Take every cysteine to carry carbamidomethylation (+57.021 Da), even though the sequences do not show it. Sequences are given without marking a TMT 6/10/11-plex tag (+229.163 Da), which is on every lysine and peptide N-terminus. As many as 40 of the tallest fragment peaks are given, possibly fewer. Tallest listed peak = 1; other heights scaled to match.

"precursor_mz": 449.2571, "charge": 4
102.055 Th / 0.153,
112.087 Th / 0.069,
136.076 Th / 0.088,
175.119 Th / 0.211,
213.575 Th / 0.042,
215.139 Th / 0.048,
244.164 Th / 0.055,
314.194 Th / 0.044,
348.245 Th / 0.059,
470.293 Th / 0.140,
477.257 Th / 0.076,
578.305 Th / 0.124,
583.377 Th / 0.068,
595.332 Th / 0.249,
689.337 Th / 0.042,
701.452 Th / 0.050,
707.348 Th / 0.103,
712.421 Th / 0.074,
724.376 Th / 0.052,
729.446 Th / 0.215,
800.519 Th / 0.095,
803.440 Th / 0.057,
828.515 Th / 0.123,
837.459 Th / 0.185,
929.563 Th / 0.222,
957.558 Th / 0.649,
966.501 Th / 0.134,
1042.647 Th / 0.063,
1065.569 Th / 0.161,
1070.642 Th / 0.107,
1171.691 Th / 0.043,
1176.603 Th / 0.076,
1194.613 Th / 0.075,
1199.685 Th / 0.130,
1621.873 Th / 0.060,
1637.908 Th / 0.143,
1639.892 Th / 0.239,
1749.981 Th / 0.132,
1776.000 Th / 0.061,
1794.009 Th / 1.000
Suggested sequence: TRLEVEIETYRR
Certainty: 0.99
Formula: C75[13C]4H133N22[15N]O24; Monoisotopic mass: 1792.9998 Da; Error: -0.3 ppm; Backbone bonds with an ion: 8 of 11; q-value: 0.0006; Species: Homo sapiens; Neutral mass: 1792.999 Da; Order not shown by the fragments: T1-R2, T9-R11
Peak assignments: 175.119 y1, 595.332 y4, 724.376 y5, 837.459 y6, 966.501 y7, 1065.569 y8, 1194.613 y9, 244.164 b2(2+), 729.446 b4, 828.515 b5, 957.558 b6, 1070.642 b7, 1199.685 b8, 314.194 y2-NH3, 477.257 y3-NH3, 578.305 y4-NH3, 707.348 y5-NH3, 1176.603 y9-H2O, 470.293 b2-NH3, 583.377 b3-NH3, 712.421 b4-NH3, 701.452 a4, 800.519 a5, 929.563 a6, 1042.647 a7, 1171.691 a8, 1794.009 p, 102.055 Imm-E, 112.087 Imm-R-NH3, 136.076 Imm-Y

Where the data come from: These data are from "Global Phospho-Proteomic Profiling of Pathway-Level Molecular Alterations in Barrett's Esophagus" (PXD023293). The sample was prepared from Homo sapiens. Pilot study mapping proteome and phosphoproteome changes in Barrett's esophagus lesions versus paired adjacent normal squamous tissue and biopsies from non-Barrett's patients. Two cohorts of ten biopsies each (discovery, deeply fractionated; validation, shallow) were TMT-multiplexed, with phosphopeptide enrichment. Experimental condition: material: esophageal biopsy; multiplexed: Barrett's esophagus, paired adjacent normal and non-Barrett's control biopsies. Protein cleavage by trypsin. The data come from Q Exactive HF-X. Fragment m/z values are singly charged equivalents where a charge could be assigned, and as recorded otherwise.